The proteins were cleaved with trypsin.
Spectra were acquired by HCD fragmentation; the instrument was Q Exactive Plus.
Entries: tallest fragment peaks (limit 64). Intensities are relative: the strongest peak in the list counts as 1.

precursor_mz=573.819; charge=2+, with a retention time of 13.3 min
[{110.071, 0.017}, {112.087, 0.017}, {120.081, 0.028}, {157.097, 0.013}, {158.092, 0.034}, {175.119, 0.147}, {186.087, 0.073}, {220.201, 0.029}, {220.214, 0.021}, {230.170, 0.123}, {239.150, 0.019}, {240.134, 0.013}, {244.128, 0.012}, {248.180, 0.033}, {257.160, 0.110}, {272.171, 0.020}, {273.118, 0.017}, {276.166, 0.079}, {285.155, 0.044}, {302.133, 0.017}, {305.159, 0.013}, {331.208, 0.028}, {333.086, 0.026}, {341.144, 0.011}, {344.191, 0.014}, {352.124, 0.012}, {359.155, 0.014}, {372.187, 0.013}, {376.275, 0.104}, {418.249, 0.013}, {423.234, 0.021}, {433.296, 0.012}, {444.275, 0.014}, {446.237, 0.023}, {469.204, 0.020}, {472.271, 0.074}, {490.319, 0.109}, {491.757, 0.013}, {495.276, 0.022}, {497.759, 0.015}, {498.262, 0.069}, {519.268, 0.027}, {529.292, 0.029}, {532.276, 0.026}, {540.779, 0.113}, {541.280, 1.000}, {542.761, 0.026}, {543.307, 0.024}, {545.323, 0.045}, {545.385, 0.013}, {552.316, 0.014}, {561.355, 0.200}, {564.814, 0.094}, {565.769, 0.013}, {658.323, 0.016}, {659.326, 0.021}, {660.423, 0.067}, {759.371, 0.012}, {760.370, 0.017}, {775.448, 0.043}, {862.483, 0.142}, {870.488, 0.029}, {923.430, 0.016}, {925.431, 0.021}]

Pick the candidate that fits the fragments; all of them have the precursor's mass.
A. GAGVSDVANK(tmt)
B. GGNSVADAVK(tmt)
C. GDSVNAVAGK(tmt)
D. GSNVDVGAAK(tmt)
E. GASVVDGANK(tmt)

The answer is A. Matched b and y ions per candidate: 9 for A, 1 for B, 4 for C, 1 for D and 3 for E.

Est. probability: 99%
Fragment matches: 376.275 y1+, 490.319 y2+, 561.355 y3+, 660.423 y4+, 775.448 y5+, 862.483 y6+, 186.087 b3+, 285.155 b4+, 372.187 b5+, 423.234 y6-NH3++, 472.271 y7-H2O++, 469.204 b6-H2O+, 158.092 a3+, 257.160 a4+, 344.191 a5+, 564.814 parent-H2O++, 244.128 internal-GVS, 302.133 internal-VSD, 359.155 internal-GVSD, 230.170 intact tag